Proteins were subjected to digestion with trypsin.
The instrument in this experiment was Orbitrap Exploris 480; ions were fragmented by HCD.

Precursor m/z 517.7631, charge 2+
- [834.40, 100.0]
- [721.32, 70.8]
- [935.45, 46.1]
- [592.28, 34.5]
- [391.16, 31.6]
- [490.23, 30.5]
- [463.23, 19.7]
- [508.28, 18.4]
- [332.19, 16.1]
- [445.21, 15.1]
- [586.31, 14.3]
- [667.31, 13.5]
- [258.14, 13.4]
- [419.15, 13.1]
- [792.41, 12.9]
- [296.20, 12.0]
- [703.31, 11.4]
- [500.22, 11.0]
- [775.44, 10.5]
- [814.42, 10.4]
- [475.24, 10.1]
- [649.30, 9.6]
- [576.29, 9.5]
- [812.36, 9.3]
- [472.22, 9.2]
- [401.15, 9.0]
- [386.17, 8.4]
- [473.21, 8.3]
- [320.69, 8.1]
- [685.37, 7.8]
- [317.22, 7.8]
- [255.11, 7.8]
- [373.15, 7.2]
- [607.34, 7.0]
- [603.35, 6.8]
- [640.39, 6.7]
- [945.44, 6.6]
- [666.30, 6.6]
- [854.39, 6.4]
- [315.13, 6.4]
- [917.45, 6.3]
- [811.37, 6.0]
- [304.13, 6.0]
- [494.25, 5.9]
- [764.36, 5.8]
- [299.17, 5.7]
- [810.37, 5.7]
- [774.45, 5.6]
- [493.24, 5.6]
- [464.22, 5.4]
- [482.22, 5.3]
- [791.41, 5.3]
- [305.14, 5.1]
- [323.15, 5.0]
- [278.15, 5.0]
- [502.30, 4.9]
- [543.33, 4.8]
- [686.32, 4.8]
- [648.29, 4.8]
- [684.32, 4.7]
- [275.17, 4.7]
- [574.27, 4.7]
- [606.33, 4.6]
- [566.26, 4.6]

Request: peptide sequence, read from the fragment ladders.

The precursor's neutral mass is 1033.512 Da, given m/z 517.7631 and charge 2+.

y fragments, read from the C-terminus, starting with one water and one proton (19.018):
y? 275.17: +256.15 = a gap that fits K + Q (order open)
y? 332.19: +57.02 = G
y? 463.23: +131.04 = M
y? 592.28: +129.05 = E
y? 721.32: +129.04 = E
y? 834.40: +113.08 = L/I
y? 935.45: +101.05 = T
Whole peptide (MH+) minus the last y ion: 99.07 = V

The steps fix VTLEEMG[256.15], where a mass stands for residues that they leave open. L is written for L/I.

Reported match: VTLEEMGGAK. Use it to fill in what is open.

256.15 = GAK (calculated 256.154)
The peptide's calculated mass is 1033.511 Da.

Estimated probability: 99%
Explained peaks: y(3)-NH3 at 258.14, y(3) at 275.17, b(3)-H2O at 296.20, y(4) at 332.19, y(5) at 463.23, y(6)-H2O at 574.27, y(6) at 592.28, y(7)-H2O at 703.31, y(7) at 721.32, y(8) at 834.40, y(9) at 935.45